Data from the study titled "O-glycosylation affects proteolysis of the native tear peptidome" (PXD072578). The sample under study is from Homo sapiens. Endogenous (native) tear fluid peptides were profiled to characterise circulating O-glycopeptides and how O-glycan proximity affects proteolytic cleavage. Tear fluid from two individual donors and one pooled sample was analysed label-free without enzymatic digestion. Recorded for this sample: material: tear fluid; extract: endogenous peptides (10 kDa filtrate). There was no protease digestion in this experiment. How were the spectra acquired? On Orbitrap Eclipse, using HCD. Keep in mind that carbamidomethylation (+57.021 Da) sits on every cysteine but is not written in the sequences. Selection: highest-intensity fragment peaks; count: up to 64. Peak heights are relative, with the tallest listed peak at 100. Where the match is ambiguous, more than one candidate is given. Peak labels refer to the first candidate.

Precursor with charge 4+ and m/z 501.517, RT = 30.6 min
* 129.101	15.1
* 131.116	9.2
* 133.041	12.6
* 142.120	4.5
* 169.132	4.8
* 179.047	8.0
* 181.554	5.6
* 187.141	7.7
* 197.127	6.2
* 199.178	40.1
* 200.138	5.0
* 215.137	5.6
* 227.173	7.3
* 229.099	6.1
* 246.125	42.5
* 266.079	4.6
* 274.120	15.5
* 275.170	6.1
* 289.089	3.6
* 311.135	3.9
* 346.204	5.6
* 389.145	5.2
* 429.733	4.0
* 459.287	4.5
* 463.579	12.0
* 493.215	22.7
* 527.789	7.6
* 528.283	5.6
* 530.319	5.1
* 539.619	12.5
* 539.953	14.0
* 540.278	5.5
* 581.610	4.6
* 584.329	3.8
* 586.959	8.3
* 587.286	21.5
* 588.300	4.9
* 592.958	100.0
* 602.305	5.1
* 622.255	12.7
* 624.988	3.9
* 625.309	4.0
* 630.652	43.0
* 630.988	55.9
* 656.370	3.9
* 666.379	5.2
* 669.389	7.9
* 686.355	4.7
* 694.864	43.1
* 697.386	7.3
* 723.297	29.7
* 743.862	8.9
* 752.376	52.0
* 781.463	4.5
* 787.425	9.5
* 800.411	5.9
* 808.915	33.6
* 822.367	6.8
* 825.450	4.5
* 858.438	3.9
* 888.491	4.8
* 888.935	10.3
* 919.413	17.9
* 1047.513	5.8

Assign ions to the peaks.
imm C(cam) = 133.041 | internal PV-CO = 169.132 | y1 = 179.047 | internal PV = 197.127 | a2 = 199.178 | b2 = 227.173 | internal LC-CO = 246.125 | y2 = 266.079 | internal LC = 274.120 | internal CLD = 389.145 | y12+++ = 463.579 | y4 = 493.215 | y14+++ = 539.619 | y14+++ isotope = 539.953 | y15+++ = 592.958 | y10++ = 602.305 | y5 = 622.255 | y16+++ = 630.652 | y16+++ isotope = 630.988 | y12-NH3++ = 686.355 | y12++ = 694.864 | y6 = 723.297 | y13-NH3++ = 743.862 | y13++ = 752.376 | y14-NH3++ = 800.411 | y14++ = 808.915 | y7 = 822.367 | y15++ = 888.935 | y8 = 919.413 | y9 = 1047.513

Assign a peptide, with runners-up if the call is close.
LLCLDGKRKPVTEARSC 99%

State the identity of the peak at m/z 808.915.
m/z 808.915, ion y14++, the last 14 residues (LDGKRKPVTEARSC), charge 2+.

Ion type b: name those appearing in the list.
b2.